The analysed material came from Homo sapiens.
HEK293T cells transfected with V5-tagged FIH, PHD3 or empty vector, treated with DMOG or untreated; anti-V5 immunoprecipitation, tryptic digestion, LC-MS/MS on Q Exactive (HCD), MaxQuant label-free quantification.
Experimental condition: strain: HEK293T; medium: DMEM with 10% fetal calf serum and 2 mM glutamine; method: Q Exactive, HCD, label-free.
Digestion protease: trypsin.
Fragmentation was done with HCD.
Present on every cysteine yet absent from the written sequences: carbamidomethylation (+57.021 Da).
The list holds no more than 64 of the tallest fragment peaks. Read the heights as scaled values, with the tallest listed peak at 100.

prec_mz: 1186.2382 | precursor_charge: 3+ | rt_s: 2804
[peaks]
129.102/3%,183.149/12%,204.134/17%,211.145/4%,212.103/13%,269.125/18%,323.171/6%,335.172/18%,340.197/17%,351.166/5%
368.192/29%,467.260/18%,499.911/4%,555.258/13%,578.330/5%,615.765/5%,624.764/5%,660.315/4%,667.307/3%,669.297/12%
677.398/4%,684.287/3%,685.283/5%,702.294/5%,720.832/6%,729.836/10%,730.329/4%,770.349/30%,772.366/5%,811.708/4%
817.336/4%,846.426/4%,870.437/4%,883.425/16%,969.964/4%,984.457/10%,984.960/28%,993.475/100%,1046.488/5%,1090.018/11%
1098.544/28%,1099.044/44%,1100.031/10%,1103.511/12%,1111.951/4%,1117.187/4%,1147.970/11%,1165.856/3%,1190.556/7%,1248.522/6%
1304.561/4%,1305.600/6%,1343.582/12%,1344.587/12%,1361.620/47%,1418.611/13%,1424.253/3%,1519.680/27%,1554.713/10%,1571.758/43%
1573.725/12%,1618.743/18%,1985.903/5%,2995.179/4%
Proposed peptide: SGENQSVDKSDTIPIPNGVVTNNSGYITNGYMGK (0.99)
Modifications: none
Formula: C150H238N42O56S
Intensity explained: 85%
Protein match: FMR1-interacting protein NUFIP2 (NUFIP2, Q7Z417)
Location: 172-205
Observed mass: 3555.693 Da
Fragment assignments: 993.48 [y_19 2+]; 1361.62 [b_13]; 1099.04 [y_21 2+ iso1]; 1571.76 [b_15]; 770.35 [y_7]; 368.19 [int PNGV]; 1098.54 [y_21 2+]; 984.96 [y_19-NH3 2+]; 1519.68 [y_14]; 467.26 [int PNGVV]; 1618.74 [y_15]; 335.17 [y_3]; 269.13 [int PNG]; 204.13 [y_2]; 883.43 [y_8]; 212.10 [int PN]; 555.26 [y_5]; 1418.61 [y_13]; 1103.51 [y_10]; 183.15 [int IP-CO]; 669.30 [y_6]; 1344.59 [b_13-NH3]; 1343.58 [b_13-H2O]; 1090.02 [y_21-NH3 2+]; 984.46 [y_19-H2O 2+]; 1554.71 [b_15-NH3]; 729.84 [b_14 2+]; 1190.56 [y_11]; 720.83 [b_14-H2O 2+]; 1248.52 [b_12]; 1046.49 [y_9]; 1985.90 [y_19]; 578.33 [int PIPNGV]; 615.77 [b_12-H2O 2+]; 624.76 [b_12 2+]; 702.29 [b_7]; 685.28 [b_7-NH3]; 1304.56 [y_12]; 211.15 [int IP]; 817.34 [b_8]; 969.96 [b_19 2+]; 684.29 [b_7-H2O]; 129.10 [y_1-H2O]